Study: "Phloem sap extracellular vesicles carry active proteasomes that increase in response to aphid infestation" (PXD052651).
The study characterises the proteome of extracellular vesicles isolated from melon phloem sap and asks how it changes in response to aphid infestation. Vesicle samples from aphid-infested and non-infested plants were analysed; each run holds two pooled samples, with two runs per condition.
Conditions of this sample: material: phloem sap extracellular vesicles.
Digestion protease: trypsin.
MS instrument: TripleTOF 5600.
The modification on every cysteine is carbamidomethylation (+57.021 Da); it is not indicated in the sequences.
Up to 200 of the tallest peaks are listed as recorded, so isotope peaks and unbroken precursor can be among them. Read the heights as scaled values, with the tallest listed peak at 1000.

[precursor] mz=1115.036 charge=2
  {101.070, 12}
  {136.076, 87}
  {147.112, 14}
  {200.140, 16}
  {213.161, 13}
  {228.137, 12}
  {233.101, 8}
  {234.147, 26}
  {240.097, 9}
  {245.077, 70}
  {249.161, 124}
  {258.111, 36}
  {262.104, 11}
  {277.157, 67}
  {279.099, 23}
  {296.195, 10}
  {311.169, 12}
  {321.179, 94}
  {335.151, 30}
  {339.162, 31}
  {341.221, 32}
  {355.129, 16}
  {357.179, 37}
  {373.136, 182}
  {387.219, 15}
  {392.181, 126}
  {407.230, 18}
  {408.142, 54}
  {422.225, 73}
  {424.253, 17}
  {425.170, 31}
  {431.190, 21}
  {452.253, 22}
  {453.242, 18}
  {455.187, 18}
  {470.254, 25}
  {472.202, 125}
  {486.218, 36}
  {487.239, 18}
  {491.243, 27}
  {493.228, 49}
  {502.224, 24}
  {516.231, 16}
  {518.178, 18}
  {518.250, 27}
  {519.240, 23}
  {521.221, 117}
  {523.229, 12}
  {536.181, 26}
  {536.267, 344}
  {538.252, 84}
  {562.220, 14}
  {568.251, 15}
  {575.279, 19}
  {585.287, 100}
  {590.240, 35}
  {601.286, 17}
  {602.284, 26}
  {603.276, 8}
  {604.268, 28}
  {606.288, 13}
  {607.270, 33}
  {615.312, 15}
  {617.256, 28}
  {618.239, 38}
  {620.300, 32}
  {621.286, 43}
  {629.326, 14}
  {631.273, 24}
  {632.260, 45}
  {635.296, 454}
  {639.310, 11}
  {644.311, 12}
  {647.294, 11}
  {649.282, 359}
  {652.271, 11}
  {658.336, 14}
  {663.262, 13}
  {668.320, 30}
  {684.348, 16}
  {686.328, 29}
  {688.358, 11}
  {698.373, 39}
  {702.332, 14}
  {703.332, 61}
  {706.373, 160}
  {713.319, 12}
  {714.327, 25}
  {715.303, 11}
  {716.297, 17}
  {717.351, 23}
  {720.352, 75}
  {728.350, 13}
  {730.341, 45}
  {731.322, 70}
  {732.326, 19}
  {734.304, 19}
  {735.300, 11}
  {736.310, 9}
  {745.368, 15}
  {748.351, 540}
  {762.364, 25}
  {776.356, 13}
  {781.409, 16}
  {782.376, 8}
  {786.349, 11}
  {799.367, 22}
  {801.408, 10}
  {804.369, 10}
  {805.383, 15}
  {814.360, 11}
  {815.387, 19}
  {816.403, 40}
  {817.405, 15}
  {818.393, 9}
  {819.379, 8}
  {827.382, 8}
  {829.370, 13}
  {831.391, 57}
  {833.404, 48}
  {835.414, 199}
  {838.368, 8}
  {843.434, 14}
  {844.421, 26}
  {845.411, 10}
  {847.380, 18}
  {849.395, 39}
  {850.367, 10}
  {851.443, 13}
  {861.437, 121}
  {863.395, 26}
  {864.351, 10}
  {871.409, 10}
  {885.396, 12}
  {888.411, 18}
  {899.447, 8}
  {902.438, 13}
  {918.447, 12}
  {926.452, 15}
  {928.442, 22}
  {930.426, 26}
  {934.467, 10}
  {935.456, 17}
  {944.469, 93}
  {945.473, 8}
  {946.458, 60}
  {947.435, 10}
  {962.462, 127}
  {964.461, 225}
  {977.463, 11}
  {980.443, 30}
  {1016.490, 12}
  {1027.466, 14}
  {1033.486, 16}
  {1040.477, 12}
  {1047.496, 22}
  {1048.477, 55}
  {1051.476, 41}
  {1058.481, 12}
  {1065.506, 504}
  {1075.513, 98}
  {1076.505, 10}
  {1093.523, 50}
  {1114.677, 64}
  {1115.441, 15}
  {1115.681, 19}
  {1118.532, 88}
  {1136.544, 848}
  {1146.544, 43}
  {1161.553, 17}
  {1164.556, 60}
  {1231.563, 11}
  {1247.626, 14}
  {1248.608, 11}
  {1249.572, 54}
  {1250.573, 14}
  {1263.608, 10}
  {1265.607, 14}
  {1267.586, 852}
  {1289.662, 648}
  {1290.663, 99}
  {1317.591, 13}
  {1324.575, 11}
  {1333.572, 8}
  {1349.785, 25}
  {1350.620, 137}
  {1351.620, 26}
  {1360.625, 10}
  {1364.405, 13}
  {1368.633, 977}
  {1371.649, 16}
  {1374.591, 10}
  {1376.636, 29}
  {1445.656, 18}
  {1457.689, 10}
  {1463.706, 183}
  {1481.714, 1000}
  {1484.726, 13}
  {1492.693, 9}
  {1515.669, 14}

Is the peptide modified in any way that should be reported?
None.

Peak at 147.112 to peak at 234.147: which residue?
A residue mass of 87.032, that of serine (S), matches the observed gap of 87.035.

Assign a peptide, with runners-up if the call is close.
IYDEQVLTMATEEAVNTSSK
Assignment confidence: secure

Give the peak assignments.
1481.714 -> y14 | 1368.633 -> y13 | 1267.586 -> y12 | 1136.544 -> y11 | 748.351 -> b6 | 1065.506 -> y10 | 649.282 -> b5 | 536.267 -> y5 | 964.461 -> y9 | 835.414 -> y8 | 1463.706 -> y14-H2O | 373.136 -> int. DEQ | 706.373 -> y7 | 1350.620 -> y13-H2O | 392.181 -> b3 | 472.202 -> int. DEQV | 249.161 -> a2 | 861.437 -> b7 | 521.221 -> b4 | 1075.513 -> b9-H2O | 321.179 -> y3 | 944.469 -> b8-H2O | 1118.532 -> y11-H2O | 136.076 -> imm(Y) | 720.352 -> a6 | 422.225 -> y4 | 731.322 -> b6-NH3 | 245.077 -> int. DE | 277.157 -> b2 | 1164.556 -> b10 | 1048.477 -> y10-NH3 | 1249.572 -> y12-H2O | 408.142 -> int. YDE | 1093.523 -> b9 | 493.228 -> a4 | 632.260 -> b5-NH3 | 730.341 -> b6-H2O | 1146.544 -> b10-H2O | 621.286 -> a5 | 357.179 -> int. EQV | 341.221 -> int. QVL | 1376.636 -> b12-H2O | 1351.620 -> y13-H2O isotope | 234.147 -> y2 | 631.273 -> b5-H2O | 519.240 -> y5-NH3 | 279.099 -> int. YD | 1047.496 -> y10-H2O | 732.326 -> b6-NH3 isotope | 200.140 -> int. QV-CO | 147.112 -> y1 | 843.434 -> b7-H2O | 1265.607 -> b11 | 1250.573 -> y12-H2O isotope | 213.161 -> int. VL | 101.070 -> imm(Q) | 228.137 -> int. QV | 1058.481 -> y19++ | 688.358 -> y7-H2O | 947.435 -> y9-NH3 | 818.393 -> y8-NH3 | 782.376 -> y15-NH3++ | 945.473 -> b8-H2O isotope

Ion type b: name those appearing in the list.
b2, b3, b4, b5, b6, b7, b9, b10 and b11.

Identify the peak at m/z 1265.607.
The peak at m/z 1265.607 is b11: the first 11 residues (IYDEQVLTMAT), charge 1+.

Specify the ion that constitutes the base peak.
m/z 1481.714, ion y14, the last 14 residues (LTMATEEAVNTSSK), charge 1+.

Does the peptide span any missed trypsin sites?
None present.